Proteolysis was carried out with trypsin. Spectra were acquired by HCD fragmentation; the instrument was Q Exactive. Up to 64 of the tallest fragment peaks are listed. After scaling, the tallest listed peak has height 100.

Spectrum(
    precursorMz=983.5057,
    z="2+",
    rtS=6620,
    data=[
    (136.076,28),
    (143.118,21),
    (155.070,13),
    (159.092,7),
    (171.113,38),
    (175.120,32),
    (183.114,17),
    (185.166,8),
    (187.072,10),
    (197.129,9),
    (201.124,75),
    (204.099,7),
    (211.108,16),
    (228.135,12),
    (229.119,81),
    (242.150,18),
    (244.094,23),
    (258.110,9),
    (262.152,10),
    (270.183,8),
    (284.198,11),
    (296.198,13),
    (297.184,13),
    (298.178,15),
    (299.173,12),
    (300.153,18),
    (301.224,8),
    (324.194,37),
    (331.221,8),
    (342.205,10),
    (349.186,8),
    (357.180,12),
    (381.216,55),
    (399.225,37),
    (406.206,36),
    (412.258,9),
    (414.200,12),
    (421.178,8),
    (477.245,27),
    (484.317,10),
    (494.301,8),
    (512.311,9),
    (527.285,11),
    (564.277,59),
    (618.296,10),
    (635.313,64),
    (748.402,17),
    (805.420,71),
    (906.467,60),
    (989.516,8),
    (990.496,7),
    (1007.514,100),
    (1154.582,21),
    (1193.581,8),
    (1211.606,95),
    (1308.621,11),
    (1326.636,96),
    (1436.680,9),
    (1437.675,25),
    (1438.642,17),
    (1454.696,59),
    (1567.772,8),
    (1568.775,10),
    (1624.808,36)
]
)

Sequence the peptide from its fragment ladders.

Precursor m/z = 983.5057, charge = 2+, neutral mass = 1964.997 Da.

y series, reading in from the C-terminus, initial value water plus a proton (19.018):
y1 175.120: +156.102 = R
y2 262.152: +87.032 = S
y3 349.186: +87.034 = S
y4 406.206: +57.020 = G
y5 477.245: +71.039 = A
y6 564.277: +87.032 = S
y7 635.313: +71.036 = A
y8 748.402: +113.089 = L/I
y9 805.420: +57.018 = G
y10 906.467: +101.047 = T
y11 1007.514: +101.047 = T
y12 1154.582: +147.068 = F
y13 1211.606: +57.024 = G
y14 1326.636: +115.030 = D
y15 1454.696: +128.060 = Q
y16 1567.772: +113.076 = L/I
y17 1624.808: +57.036 = G
Last y ion to whole peptide (MH+): 341.20 = a gap of unknown composition

b series (read from the N-terminus; start 1.007, a proton):
b2 229.119: +228.112 = a mass that would fit D + L/I, or E + V, or M + P
b3 342.205: +113.086 = L/I
b4 399.225: +57.020 = G
b5 512.311: +113.086 = L/I

Reading, N- to C-terminus: <gap 228.112>LGLQDGFTTGLASAGSSR (unresolved stretches are given as masses). Leu and Ile weigh the same, so both are written L.

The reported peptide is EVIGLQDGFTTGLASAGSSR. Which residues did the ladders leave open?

- EV: calculated 228.111, observed 228.112
Peptide mass: 1964.980 Da (calculated).

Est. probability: 0.99
Annotated peaks: 1007.514 [y11], 1326.636 [y14], 1211.606 [y13], 229.119 [b2], 201.124 [a2], 805.420 [y9], 635.313 [y7], 906.467 [y10], 1454.696 [y15], 564.277 [y6], 381.216 [b4-H2O], 171.113 [int. IG], 324.194 [b3-H2O], 399.225 [b4], 406.206 [y4], 1624.808 [y17], 175.120 [y1], 477.245 [y5], 1437.675 [y15-NH3], 244.094 [int. QD], 1154.582 [y12], 143.118 [int. IG-CO], 242.150 [int. LQ], 748.402 [y8], 211.108 [b2-H2O], 357.180 [int. LQD], 299.173 [int. GLQ], 414.200 [int. GLQD], 284.198 [int. IGL], 1308.621 [y14-H2O], 1568.775 [y16 iso1], 262.152 [y2], 484.317 [a5], 342.205 [b3], 512.311 [b5], 412.258 [int. IGLQ], 1436.680 [y15-H2O], 989.516 [y11-H2O], 349.186 [y3], 494.301 [b5-H2O], 1567.772 [y16], 270.183 [int. VIG], 990.496 [y11-NH3]